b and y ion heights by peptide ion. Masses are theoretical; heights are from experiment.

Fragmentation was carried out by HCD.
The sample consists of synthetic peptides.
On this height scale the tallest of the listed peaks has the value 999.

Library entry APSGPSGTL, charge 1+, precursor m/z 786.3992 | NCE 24
169.097   90 <b2>
313.151   60 <b4>
410.203   80 <b5>
474.256   829 <y5>
497.235   320 <b6>
531.277   929 <y6>
554.257   470 <b7>
618.309   639 <y7>
655.305   999 <b8>
715.362   629 <y8>

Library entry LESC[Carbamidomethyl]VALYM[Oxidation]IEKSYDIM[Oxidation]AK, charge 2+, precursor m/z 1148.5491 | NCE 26
218.150   140 <y2>
330.166   140 <b3>
365.185   500 <y3>
478.269   999 <y4>
490.197   210 <b4>
589.265   150 <b5>
593.296   190 <y5>
660.302   440 <b6>
756.360   170 <y6>
773.386   350 <b7>
843.392   320 <y7>
854.420   340 <y14++>
909.918   220 <b15++>
936.450   200 <b8>
971.487   430 <y8>
983.970   280 <y16++>
1027.486   769 <y17++>
1039.978   220 <b17++>
1075.496   130 <b18++>
1100.529   450 <y9>
1196.569   150 <b10>
1213.613   320 <y10>
1360.649   529 <y11>
1523.712   719 <y12>
1636.796   270 <y13>
1707.833   420 <y14>
1818.829   420 <b15>

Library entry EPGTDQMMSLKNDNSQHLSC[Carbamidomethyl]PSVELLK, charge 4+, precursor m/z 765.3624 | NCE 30
147.113   436 <y1>
227.103   54 <b2>
260.197   363 <y2>
373.281   218 <y3>
393.242   54 <y7++>
502.324   145 <y4>
601.392   109 <y5>
641.845   381 <y11++>
656.998   218 <y17+++>
688.424   36 <y6>
694.693   36 <y18+++>
723.704   400 <y19+++>
749.390   127 <y13++>
767.384   345 <y20+++>
785.477   745 <y7>
806.412   272 <y14++>
811.064   381 <y21+++>
853.750   345 <y22+++>
863.925   127 <y15++>
892.093   563 <y23+++>
920.947   400 <y16++>
944.782   436 <y25+++>
984.994   309 <y17++>
1032.539   999 <y9>
1041.536   109 <y18++>
1085.052   200 <y19++>
1145.623   345 <y10>
1150.572   145 <y20++>
1282.682   109 <y11>

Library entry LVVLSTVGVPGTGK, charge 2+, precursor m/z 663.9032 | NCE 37
147.113   10 <y1>
204.134   50 <y2>
213.160   709 <b2>
305.182   70 <y3>
312.228   220 <b3>
362.203   50 <y4>
425.312   20 <b4>
459.256   999 <y5>
558.325   30 <y6>
615.346   80 <y7>
714.414   30 <y8>
815.462   20 <y9>
902.494   50 <y10>
1015.578   20 <y11>

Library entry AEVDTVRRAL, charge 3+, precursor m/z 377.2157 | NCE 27
201.087   120 <b2>
307.708   10 <y5++>
358.232   220 <y6++>
359.240   20 <y3>
415.746   230 <y7++>
465.280   999 <y8++>
529.801   350 <y9++>

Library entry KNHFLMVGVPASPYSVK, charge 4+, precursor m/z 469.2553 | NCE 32
147.113   220 <y1>
246.181   100 <y2>
264.140   20 <b4++>
297.168   430 <y5++>
320.682   70 <b5++>
333.213   310 <y3>
340.684   90 <y6++>
380.204   80 <b3>
386.202   150 <b6++>
424.729   440 <y8++>
435.736   130 <b7++>
464.247   619 <b8++>
496.277   310 <y4>
513.781   659 <b9++>
527.273   90 <b4>
562.308   70 <b10++>
593.329   999 <y5>
597.826   80 <b11++>
640.357   110 <b5>
680.361   589 <y6>
751.398   340 <y7>
771.397   110 <b6>
848.451   200 <y8>
870.465   80 <b7>
927.487   539 <b8>
1026.555   220 <b9>

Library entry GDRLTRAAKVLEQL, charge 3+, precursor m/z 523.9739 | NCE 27
132.102   154 <y1>
260.160   154 <y2>
485.283   77 <b9++>
534.817   154 <b10++>
591.359   384 <b11++>
655.881   999 <b12++>
719.910   384 <b13++>